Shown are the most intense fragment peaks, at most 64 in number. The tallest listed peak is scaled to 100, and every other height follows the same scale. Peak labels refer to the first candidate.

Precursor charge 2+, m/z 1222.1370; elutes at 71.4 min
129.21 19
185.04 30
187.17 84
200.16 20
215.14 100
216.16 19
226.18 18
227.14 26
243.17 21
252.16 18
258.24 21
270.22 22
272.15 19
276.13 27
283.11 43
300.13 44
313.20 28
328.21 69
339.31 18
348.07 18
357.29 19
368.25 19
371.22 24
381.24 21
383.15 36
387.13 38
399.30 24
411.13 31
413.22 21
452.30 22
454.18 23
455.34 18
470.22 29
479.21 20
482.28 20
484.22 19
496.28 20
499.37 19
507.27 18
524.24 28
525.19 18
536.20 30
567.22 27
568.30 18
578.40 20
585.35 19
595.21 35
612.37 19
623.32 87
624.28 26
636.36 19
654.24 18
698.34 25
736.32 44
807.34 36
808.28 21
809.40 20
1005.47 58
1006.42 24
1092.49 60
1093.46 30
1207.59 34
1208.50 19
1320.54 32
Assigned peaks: 276.13 = y2 +EK, 536.20 = y4 +ME, 623.32 = y5 +S, 736.32 = y6 +L, 807.34 = y7 +A, 1005.47 = y9 +PT, 1092.49 = y10 +S, 1207.59 = y11 +D, 1320.54 = y12 +L, 215.14 = b2 +TL, 328.21 = b3 +L, 399.30 = b4 +A, 698.34 = b7 +QGN, 387.13 = y3-H2O, 381.24 = b4-H2O, 567.22 = b6-NH3, 187.17 = a2, 300.13 = a3, 371.22 = a4, 499.37 = a5, 624.28 = y5 iso1, 808.28 = y7 iso1, 1006.42 = y9 iso1, 1093.46 = y10 iso1, 1208.50 = y11 iso1
Suggested sequence: TLLAQGNQIALLDSPTALSMEEK
Confidence in the match: almost certain, 99%
Chemical formula: C105H179N27O37S
Calculated monoisotopic mass: 2442.2676 Da
Bonds covered: 13 of 22
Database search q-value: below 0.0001
Protein match: Kinesin-like protein KIF16B (KIF16B, Q96L93)
Location: 385-407
Measured neutral mass: 2442.259 Da

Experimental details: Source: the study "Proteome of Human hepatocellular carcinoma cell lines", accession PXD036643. The specimen is from Homo sapiens. Sample details: run type: fraction series; strain: HCCLM3; material: cultured cells; health: hepatocellular carcinoma; medium: DMEM with 10% fetal bovine serum; extract: whole-cell lysate tryptic peptides, high-pH reversed-phase fractionated; fraction: 5. The proteins were cleaved with trypsin. Measured on Q Exactive HF (HCD). Fragment tolerance: 0.5 m/z.